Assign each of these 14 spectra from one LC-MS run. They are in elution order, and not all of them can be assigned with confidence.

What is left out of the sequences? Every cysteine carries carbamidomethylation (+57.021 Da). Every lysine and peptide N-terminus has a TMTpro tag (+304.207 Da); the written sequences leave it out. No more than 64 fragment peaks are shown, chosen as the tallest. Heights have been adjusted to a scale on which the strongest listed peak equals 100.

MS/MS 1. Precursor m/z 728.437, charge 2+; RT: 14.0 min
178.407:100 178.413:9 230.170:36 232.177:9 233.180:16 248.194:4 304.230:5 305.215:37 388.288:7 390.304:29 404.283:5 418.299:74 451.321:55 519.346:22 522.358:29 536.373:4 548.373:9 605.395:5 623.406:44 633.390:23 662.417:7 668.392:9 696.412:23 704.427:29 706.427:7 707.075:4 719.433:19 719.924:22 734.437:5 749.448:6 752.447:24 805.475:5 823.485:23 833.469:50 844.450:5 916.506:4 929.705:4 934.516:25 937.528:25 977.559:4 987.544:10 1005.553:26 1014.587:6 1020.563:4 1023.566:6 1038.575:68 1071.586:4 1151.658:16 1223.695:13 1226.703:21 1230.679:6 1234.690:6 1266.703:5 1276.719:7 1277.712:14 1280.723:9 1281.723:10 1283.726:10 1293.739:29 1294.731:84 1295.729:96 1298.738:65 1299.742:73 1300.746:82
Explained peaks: y1 (451.321), y2 (522.358), y3 (623.406), y4 (752.447), y5 (823.485), y6 (937.528), y7 (1038.575), b1 (418.299), b2 (519.346), b3 (633.390), b4 (704.427), b5 (833.469), b6 (934.516), b7 (1005.553), y4-H2O (734.437), y5-H2O (805.475), y7-H2O (1020.563), b6-H2O (916.506), b7-H2O (987.544), a1 (390.304), a3 (605.395), a7 (977.559), parent-H2O^2+ (719.433), parent-NH3^2+ (719.924), whole tag (305.215)
Likeliest peptide: ITNAETAK
Conf.: very strong, 99%
Calculated mass: 1454.8590 Da
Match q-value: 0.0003

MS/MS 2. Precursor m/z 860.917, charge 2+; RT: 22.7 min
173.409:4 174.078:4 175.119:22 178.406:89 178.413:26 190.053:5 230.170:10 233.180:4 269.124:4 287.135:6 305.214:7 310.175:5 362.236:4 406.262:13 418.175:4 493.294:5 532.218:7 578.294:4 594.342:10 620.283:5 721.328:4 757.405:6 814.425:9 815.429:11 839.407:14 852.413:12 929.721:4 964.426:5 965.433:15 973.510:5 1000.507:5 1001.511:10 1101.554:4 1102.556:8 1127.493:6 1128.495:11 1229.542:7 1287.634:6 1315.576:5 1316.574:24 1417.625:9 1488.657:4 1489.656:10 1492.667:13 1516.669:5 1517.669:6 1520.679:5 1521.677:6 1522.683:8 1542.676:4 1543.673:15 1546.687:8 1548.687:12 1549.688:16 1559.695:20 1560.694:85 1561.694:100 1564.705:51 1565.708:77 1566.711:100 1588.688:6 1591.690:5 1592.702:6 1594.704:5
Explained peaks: y1 (175.119), y5 (620.283), y6 (721.328), y8 (964.426), y9 (1127.493), y11 (1315.576), b1 (406.262), b2 (493.294), b3 (594.342), b4 (757.405), b5 (814.425), b6 (1000.507), b7 (1101.554), y2-NH3 (287.135), y3-NH3 (418.175), y4-NH3 (532.218), whole tag (305.214)
Likeliest peptide: TSTYGWTANMER
Conf.: strong, 90%
Calculated mass: 1719.8211 Da
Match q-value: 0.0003

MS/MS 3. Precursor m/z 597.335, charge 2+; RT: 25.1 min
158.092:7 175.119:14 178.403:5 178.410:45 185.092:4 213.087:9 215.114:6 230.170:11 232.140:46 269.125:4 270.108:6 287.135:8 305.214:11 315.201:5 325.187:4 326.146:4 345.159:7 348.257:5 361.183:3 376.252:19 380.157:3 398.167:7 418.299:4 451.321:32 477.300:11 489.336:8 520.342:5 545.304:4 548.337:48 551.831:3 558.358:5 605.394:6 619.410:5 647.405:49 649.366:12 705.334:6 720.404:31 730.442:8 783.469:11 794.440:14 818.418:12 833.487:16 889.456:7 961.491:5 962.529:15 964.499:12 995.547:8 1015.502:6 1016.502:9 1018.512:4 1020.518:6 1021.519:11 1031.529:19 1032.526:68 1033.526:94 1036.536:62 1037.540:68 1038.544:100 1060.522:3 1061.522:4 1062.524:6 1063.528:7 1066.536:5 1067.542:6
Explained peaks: y1 (175.119), y2 (232.140), y3 (361.183), y5 (545.304), y6 (705.334), y7 (818.418), b1 (376.252), b2 (489.336), b3 (649.366), b4 (720.404), b5 (833.487), b6 (962.529), y1-NH3 (158.092), y2-NH3 (215.114), a1 (348.257), whole tag (305.214)
Likeliest peptide: ALCALEGR
Conf.: very strong, 99%
Calculated mass: 1192.6559 Da
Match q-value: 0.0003

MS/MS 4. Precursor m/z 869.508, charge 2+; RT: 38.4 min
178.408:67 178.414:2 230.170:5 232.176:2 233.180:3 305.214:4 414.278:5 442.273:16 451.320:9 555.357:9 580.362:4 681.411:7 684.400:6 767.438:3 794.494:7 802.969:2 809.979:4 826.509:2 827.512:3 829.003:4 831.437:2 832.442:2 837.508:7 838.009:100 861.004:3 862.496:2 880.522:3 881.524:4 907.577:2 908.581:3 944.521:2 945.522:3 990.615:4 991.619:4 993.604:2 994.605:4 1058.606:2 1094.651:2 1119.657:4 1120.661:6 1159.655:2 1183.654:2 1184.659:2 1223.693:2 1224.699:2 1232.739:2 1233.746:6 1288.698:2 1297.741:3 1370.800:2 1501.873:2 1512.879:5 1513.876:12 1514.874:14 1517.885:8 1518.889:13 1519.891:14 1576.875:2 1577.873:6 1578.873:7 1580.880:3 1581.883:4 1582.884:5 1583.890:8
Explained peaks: y1 (451.320), y2 (580.362), y3 (681.411), y4 (794.494), y5 (907.577), y7 (1183.654), b1 (442.273), b2 (555.357), b3 (684.400), b4 (831.437), b5 (944.521), y6-CH4SO (990.615), y7-CH4SO (1119.657), y8-CH4SO (1232.739), b4-CH4SO (767.438), b5-CH4SO (880.522), b6-CH4SO (993.604), b7-CH4SO (1094.651), b8-CH4SO (1223.693), a1 (414.278), parent-CH4SO^2+ (837.508), whole tag (305.214), b4 13C (832.442), y6-CH4SO 13C (991.619), b8-CH4SO 13C (1224.699)
Likeliest peptide: HIEM(+15.99)ILTEK
Conf.: very strong, 99%
Calculated mass: 1736.9992 Da
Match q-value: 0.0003

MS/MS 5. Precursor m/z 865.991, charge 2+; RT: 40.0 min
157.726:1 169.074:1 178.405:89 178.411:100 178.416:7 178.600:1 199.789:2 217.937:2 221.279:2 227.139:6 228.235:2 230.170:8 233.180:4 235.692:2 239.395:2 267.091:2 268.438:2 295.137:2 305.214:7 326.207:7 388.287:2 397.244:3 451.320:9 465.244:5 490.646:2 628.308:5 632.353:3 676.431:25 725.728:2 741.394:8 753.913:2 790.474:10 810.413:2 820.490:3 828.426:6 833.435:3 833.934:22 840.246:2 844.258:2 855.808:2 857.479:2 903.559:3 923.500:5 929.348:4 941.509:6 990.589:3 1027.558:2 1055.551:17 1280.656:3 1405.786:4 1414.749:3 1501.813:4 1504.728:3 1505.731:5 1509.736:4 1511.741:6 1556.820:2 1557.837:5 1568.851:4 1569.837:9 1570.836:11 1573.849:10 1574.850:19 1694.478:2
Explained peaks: y1 (451.320), y3 (676.431), y4 (790.474), y5 (903.559), y6 (990.589), b1 (465.244), b2 (628.308), b3 (741.394), b4 (828.426), b5 (941.509), b6 (1055.551), b8 (1280.656), b4-H2O (810.413), b5-H2O (923.500), a6 (1027.558), parent-NH3^2+ (857.479), whole tag (305.214)
Likeliest peptide: CYLSINPQK
Conf.: very strong, 99%
Calculated mass: 1729.9682 Da
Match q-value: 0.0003

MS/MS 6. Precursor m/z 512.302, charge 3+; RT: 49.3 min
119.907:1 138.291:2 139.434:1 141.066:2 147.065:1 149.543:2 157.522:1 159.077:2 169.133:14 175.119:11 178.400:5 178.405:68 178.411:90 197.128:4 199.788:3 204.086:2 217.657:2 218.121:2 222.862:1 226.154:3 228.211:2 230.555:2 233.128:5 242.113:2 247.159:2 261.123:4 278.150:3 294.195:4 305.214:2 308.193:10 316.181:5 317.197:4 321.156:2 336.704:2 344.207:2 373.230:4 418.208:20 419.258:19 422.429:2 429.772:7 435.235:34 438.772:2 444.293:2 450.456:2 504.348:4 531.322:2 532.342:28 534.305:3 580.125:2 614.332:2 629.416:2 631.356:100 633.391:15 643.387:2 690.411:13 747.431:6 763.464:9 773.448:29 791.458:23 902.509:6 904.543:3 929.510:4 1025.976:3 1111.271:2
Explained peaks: y1 (175.119), y3 (435.235), y3^2+ (218.121), y4 (534.305), y5 (631.356), y5^2+ (316.181), y8 (902.509), b1 (419.258), b2 (532.342), b3 (633.391), b4 (690.411), b5 (791.458), b6 (904.543), y2-NH3 (321.156), y3-NH3 (418.208), y5-NH3 (614.332), b5-H2O (773.448), a2 (504.348), a5 (763.464), int TG-H2O (141.066), int TG (159.077), int PV-CO (169.133), int PV (197.128), int PY-CO (233.128), int PY (261.123), whole tag (305.214)
Likeliest peptide: NLTGTIPVPYR
Conf.: very strong, 99%
Calculated mass: 1533.8840 Da
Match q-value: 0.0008

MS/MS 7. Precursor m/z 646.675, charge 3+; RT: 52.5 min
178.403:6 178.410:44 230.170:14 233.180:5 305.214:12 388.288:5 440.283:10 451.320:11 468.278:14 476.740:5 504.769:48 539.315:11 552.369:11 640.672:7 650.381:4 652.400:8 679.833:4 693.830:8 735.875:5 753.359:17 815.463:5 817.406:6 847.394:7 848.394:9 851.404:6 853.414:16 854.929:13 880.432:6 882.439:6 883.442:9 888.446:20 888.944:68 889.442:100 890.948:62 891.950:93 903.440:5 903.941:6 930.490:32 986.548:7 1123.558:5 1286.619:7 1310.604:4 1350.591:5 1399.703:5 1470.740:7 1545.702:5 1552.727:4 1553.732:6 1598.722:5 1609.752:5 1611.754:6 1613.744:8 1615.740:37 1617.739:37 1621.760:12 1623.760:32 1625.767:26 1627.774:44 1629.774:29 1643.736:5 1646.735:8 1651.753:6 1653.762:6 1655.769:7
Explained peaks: y1 (451.320), y2 (552.369), y6^2+ (504.769), y7 (1123.558), y8 (1286.619), y9 (1399.703), y10 (1470.740), y10^2+ (735.875), b1 (468.278), b2 (539.315), b3 (652.400), b4 (815.463), b5 (930.490), a1 (440.283), parent-H2O^3+ (640.672), whole tag (305.214)
Likeliest peptide: YALYDASFETK, carrying a sodium ion in place of a proton (+21.982 Da) at an undetermined site
Conf.: strong, 90%

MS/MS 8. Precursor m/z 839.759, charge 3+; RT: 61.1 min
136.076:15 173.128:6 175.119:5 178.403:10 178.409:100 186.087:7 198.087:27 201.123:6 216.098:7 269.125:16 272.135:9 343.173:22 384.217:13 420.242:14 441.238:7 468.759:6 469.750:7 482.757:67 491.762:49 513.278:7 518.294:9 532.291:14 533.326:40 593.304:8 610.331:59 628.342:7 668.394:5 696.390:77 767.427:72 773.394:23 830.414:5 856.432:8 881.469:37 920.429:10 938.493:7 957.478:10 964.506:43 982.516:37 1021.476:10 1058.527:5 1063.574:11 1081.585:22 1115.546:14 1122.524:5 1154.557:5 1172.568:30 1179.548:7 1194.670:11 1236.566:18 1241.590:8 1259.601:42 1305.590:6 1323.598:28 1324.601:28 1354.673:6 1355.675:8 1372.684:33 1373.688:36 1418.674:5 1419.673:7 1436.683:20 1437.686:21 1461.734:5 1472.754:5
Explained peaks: y1 (175.119), y2 (272.135), y3 (343.173), y5 (513.278), y6 (610.331), y7 (773.394), y8 (920.429), y9 (1021.476), y10 (1122.524), y11 (1179.548), y12 (1236.566), y13 (1323.598), y14 (1436.683), b1 (420.242), b2 (533.326), b3 (696.390), b4 (767.427), b5 (881.469), b6 (982.516), b7 (1081.585), b8 (1194.670), y6-NH3 (593.304), y8-CH4SO (856.432), y9-CH4SO (957.478), y10-CH4SO (1058.527), y11-CH4SO (1115.546), y12-CH4SO (1172.568), y13-CH4SO (1259.601), y13-H2O (1305.590), y14-CH4SO (1372.684), y14-H2O (1418.674), b6-H2O (964.506), b7-H2O (1063.574), a3 (668.394), int TV-CO (173.128), int AN (186.087), int NT-H2O (198.087), int TV (201.123), int NT (216.098), imm. Y (136.076), y13 13C (1324.601), y14-CH4SO 13C (1373.688), y14-H2O 13C (1419.673), y14 13C (1437.686)
Likeliest peptide: DLYANTVLSGGTTM(+15.99)YPGIAD(-18.01)R
Conf.: strong, 90%
Calculated mass: 2516.2542 Da
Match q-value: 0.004

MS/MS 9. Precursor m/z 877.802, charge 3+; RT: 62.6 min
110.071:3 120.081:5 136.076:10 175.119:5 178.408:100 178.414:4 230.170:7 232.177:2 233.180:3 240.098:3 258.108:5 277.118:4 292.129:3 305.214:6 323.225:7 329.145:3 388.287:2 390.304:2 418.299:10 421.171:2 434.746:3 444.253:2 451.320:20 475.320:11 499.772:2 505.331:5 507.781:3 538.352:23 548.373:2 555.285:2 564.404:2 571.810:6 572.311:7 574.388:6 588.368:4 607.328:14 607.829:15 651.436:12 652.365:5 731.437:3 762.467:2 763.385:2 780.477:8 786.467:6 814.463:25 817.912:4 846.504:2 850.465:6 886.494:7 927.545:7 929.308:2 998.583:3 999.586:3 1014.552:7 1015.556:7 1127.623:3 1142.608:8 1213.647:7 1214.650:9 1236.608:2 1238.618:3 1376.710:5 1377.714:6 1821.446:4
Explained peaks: y1 (451.320), y2 (538.352), y3 (651.436), y4 (780.477), y5 (927.545), y6 (998.583), y7 (1127.623), b2 (475.320), b3 (574.388), b6 (886.494), b7 (1014.552), b8 (1142.608), b9 (1213.647), b10 (1376.710), y4-H2O (762.467), int QEA (329.145), int YQE (421.171), imm. F (120.081), imm. Y (136.076), whole tag (305.214), y6 13C (999.586), b7 13C (1015.556), b9 13C (1214.650), b10 13C (1377.714)
Likeliest peptide: GIVD(-18.01)QSQQAYQEAFEISK
Conf.: weak, 55%
Alternative assignments: GIVDQS(-18.01)QQAYQEAFEISK (very weak, 30%)
The peaks do not settle the modification site.

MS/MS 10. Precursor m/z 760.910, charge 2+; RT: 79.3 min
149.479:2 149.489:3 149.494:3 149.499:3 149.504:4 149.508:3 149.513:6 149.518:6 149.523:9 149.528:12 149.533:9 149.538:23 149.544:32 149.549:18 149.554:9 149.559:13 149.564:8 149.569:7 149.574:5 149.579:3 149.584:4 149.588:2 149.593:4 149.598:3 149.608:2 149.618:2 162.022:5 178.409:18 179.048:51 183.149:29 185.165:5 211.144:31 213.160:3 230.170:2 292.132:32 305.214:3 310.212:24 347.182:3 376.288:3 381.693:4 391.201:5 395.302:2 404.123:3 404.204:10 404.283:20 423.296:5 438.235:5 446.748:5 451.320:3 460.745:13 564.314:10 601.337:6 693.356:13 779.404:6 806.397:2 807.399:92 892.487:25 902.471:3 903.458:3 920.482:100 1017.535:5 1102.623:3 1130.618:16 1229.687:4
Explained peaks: y1 (179.048), y2 (292.132), y3 (391.201), y5 (601.337), b1 (404.283), b2 (564.314), b3 (693.356), b4 (807.399), b5 (920.482), b6 (1017.535), b7 (1130.618), b8 (1229.687), b5-H2O (902.471), b5-NH3 (903.458), a1 (376.288), a4 (779.404), a5 (892.487), a7 (1102.623), int IP-CO (183.149), int IV-CO (185.165), int IP (211.144), int IV (213.160), int PIV (310.212), int CEN (404.123), int IPIV (423.296), whole tag (305.214)
Likeliest peptide: VCENIPIVLC
Conf.: very strong, 99%
Calculated mass: 1519.8063 Da
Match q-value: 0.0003

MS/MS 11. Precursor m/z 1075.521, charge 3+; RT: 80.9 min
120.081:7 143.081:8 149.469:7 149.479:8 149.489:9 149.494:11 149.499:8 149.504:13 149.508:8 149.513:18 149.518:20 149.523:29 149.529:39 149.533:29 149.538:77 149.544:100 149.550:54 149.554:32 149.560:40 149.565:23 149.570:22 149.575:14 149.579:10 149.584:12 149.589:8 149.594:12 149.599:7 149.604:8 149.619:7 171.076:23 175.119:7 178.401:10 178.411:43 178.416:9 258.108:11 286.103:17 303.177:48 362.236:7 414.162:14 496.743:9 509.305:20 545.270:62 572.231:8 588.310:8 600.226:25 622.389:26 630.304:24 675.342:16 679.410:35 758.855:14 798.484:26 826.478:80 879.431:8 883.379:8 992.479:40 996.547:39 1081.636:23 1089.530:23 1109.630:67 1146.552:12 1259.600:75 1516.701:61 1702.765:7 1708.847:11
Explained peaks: y1 (175.119), y3 (303.177), y6 (588.310), y7 (675.342), y9 (879.431), y10 (992.479), y10^2+ (496.743), y11 (1089.530), y11^2+ (545.270), y12 (1146.552), y13 (1259.600), y13^2+ (630.304), y16 (1516.701), y16^2+ (758.855), y18 (1702.765), b1 (362.236), b2 (509.305), b3 (622.389), b4 (679.410), b5 (826.478), b7 (996.547), b8 (1109.630), b14 (1708.847), a5 (798.484), a8 (1081.636), int P(+15.99)G-CO (143.081), int P(+15.99)G (171.076), int P(+15.99)GS (258.108), int P(+15.99)GD (286.103), int P(+15.99)GDQ (414.162), int P(+15.99)GDQGE (600.226), imm. F (120.081)
Likeliest peptide: GFIGFP(+15.99)GLP(+15.99)GDQGEP(+15.99)GSP(+15.99)GPP(+15.99)GFSGIDGAR
Conf.: moderate, 75%

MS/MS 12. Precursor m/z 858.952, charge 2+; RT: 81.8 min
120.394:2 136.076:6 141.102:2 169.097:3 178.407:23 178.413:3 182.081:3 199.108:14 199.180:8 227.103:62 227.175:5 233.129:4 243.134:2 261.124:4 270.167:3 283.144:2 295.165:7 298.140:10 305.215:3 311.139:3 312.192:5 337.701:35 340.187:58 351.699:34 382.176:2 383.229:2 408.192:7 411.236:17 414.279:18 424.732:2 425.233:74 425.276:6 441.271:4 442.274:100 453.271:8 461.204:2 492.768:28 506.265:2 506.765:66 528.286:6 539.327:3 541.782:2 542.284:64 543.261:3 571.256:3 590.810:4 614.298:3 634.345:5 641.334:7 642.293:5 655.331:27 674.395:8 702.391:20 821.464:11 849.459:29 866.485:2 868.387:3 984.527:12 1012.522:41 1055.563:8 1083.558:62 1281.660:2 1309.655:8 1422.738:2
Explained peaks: y1 (182.081), y2 (295.165), y5 (634.345), b1 (442.274), b2 (539.327), b3 (702.391), b4 (849.459), b5 (1012.522), b5^2+ (506.765), b6 (1083.558), b6^2+ (542.284), b7^2+ (590.810), b8 (1309.655), b8^2+ (655.331), b9 (1422.738), a1 (414.279), a3 (674.395), a4 (821.464), a5 (984.527), a6 (1055.563), a8 (1281.660), int AP-CO (141.102), int AP (169.097), int PE-CO (199.108), int LL-CO (199.180), int PE (227.103), int LL (227.175), int PY-CO (233.129), int EL (243.134), int PY (261.124), int YF-CO (283.144), int APE (298.140), int YF (311.139), int PEL (340.187), int FYA (382.176), int PYF (408.192), int PELL (453.271), int YAPE (461.204), int PYFY (571.256), int PYFYA (642.293), imm. Y (136.076), whole tag (305.215)
Likeliest peptide: HPYFYAPELLY
Conf.: very strong, 99%
Calculated mass: 1715.8884 Da
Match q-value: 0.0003

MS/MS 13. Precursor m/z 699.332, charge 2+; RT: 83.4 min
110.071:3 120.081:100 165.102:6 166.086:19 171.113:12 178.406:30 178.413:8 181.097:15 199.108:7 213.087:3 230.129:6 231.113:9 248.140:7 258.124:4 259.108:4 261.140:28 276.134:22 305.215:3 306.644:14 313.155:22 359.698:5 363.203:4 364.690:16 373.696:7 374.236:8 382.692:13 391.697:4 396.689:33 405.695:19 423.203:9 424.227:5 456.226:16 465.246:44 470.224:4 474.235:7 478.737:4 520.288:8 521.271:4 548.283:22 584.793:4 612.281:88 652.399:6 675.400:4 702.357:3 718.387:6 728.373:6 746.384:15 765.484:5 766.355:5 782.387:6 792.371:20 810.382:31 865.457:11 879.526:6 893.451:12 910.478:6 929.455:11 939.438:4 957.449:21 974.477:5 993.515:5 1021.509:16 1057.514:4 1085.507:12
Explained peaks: y1 (166.086), y2 (313.155), b1 (465.246), b2 (612.281), b4 (810.382), b5 (957.449), b6 (1085.507), y3-H2O (423.203), b2-CH4SO (548.283), b4-CH4SO (746.384), b4-H2O (792.371), b5-CH4SO (893.451), b5-H2O (939.438), b6-CH4SO (1021.509), a4 (782.387), a5 (929.455), a6 (1057.514), int PT-CO (171.113), int PT-H2O (181.097), int PT (199.108), int FQ-CO (248.140), int FQ (276.134), int PTFQ (474.235), imm. F (120.081), whole tag (305.215)
Likeliest peptide: CM(+15.99)PTFQFF
Conf.: very strong, 99%
Calculated mass: 1396.6480 Da
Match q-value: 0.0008

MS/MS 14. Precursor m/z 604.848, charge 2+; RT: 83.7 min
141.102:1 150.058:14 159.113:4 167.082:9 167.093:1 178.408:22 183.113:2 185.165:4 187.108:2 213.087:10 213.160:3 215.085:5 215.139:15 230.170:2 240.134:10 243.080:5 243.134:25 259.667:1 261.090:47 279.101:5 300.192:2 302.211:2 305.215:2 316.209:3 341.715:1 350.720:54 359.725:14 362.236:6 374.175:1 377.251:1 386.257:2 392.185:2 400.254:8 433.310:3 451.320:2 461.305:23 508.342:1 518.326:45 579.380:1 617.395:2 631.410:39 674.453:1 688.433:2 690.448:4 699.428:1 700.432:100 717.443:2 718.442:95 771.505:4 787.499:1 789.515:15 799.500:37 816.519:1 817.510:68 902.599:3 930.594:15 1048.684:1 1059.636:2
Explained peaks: y1 (150.058), y2 (279.101), y3 (392.185), b1 (362.236), b2 (461.305), b3 (518.326), b4 (631.410), b5 (718.442), b6 (817.510), b7 (930.594), b8 (1059.636), y2-H2O (261.090), y3-H2O (374.175), b5-H2O (700.432), b6-H2O (799.500), a2 (433.310), a5 (690.448), a6 (789.515), a7 (902.599), int SV-CO (159.113), int VL-CO (185.165), int SV (187.108), int VL (213.160), int LE-CO (215.139), int LE (243.134), int ISV (300.192), whole tag (305.215)
Likeliest peptide: GVGISVLEM
Conf.: very strong, 99%
Calculated mass: 1207.6807 Da
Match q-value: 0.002

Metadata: The biological source of the sample is Homo sapiens. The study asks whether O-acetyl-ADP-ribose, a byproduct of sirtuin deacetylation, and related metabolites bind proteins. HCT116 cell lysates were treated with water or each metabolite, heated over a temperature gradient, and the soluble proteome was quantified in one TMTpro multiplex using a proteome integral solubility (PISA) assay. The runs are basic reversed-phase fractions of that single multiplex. Sample conditions: strain: HCT116; material: cell lysate; extract: soluble fraction after 48-58 °C heat gradient; multiplexed treatments: water control, O-acetyl-ADP-ribose, ADP-ribose, nicotinamide, NAD, AMP (1 mM each). Digestion enzyme: trypsin. Peptides were fragmented with HCD and the spectra were recorded on Orbitrap Fusion Lumos.